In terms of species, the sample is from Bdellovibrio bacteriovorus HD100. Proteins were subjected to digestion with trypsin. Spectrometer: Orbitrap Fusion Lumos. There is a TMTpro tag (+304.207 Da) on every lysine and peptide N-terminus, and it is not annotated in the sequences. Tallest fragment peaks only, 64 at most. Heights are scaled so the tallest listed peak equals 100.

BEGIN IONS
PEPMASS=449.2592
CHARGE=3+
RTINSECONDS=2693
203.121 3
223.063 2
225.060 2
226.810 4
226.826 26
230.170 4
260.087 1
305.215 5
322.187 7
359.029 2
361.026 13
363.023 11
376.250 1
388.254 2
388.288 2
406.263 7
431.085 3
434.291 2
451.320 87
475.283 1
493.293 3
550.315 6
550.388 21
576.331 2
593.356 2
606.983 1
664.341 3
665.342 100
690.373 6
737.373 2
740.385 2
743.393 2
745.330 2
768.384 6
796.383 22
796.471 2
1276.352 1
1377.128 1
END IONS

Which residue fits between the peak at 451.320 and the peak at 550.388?
Peak-to-peak difference 99.068; matches valine (V), residue mass 99.068.

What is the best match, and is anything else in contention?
{"TSGDMVK": "very high, 99%"}

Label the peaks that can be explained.
SGD internal = 260.087, whole tag = 305.215, b(1) = 406.263, y(1)-NH3 = 434.291, y(1) = 451.320, b(2)-H2O = 475.283, b(2) = 493.293, b(3) = 550.315, y(2) = 550.388, b(4) = 665.342, a(5) = 768.384, b(5) = 796.383

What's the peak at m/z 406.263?
The peak at m/z 406.263 belongs to b(1), i.e. the first residue (T), charge 1+.

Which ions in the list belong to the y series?
y1 and y2.

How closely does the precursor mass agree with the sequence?
Theoretical m/z 449.2596; mass error -0.8 ppm.